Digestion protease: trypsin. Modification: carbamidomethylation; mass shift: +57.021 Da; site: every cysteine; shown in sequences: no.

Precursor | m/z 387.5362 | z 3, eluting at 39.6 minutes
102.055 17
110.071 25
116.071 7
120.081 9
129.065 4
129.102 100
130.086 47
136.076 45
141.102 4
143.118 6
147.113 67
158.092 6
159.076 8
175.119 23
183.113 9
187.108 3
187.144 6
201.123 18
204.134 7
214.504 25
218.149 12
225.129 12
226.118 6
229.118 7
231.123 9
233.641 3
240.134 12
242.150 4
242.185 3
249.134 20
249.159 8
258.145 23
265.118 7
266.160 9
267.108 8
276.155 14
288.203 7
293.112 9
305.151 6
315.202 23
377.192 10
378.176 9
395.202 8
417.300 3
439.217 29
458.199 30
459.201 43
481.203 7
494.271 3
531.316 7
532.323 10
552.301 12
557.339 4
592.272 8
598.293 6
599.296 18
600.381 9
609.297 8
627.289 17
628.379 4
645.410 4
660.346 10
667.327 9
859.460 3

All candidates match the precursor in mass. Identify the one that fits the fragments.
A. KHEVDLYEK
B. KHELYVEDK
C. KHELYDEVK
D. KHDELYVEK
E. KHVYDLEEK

KHEVDLYEK, choice A.

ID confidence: very high
Peaks accounted for: 147.113 y1, 276.155 y2, 439.217 y3, 552.301 y4, 667.327 y5, 266.160 b2, 395.202 b3, 494.271 b4, 609.297 b5, 305.151 b5++, 129.102 y1-H2O, 130.086 y1-NH3, 258.145 y2-H2O, 249.134 b2-NH3, 377.192 b3-H2O, 378.176 b3-NH3, 592.272 b5-NH3, 481.203 int HEVD, 102.055 immonium E, 110.071 immonium H, 136.076 immonium Y